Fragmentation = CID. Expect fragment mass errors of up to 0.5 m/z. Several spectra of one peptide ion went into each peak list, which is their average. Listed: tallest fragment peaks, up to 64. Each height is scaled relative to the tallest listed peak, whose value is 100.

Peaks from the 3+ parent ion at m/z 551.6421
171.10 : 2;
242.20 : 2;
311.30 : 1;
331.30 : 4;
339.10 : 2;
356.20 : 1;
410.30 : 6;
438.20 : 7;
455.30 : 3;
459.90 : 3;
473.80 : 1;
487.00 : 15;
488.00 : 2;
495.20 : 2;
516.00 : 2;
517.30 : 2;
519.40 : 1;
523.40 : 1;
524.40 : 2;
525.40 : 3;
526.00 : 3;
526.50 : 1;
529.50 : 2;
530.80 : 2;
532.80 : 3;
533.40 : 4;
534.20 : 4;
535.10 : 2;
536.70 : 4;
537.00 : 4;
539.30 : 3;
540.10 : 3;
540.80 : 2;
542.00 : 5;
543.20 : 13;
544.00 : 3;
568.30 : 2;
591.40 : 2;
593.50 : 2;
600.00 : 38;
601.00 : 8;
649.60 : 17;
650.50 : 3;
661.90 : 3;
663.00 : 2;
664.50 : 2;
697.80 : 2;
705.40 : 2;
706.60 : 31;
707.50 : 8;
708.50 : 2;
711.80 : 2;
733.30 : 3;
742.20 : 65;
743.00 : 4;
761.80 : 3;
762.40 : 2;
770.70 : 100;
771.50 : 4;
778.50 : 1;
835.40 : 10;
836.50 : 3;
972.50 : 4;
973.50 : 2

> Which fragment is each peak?
  331.30 y3
  835.40 y8
  972.50 y9
  487.00 y9++
  543.20 y10++
  600.00 y11++
  649.60 y12++
  706.60 y13++
  742.20 y14++
  770.70 y15++
  171.10 b2
  455.30 b5
  530.80 b11++
  661.90 b13++
  836.50 y8 13C
  973.50 y9 13C

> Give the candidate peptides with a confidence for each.
  LGANVLLHGANFDIAK: confident, 99%